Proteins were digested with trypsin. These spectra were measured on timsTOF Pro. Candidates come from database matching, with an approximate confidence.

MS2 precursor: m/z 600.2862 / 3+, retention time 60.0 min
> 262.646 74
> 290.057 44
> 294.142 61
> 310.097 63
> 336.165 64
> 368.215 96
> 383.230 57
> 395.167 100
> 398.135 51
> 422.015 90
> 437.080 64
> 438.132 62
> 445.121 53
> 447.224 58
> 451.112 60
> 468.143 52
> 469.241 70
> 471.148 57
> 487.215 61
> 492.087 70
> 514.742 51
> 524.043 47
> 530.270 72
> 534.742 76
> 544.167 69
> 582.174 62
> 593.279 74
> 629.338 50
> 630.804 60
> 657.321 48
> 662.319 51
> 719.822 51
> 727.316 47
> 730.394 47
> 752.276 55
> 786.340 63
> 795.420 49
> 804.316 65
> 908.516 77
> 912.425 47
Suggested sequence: EQLDPDELETVVM[Oxidation]HK
Confidence: 0.90
Modified residues: oxidation on M13
Theoretical neutral mass: 1797.8455 Da
Cleavages seen: 4 of 14
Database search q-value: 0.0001
Explained peaks: 530.270 [y4+], 629.338 [y5+], 730.394 [y6+], 657.321 [y11++], 908.516 [y8-CH4SO+]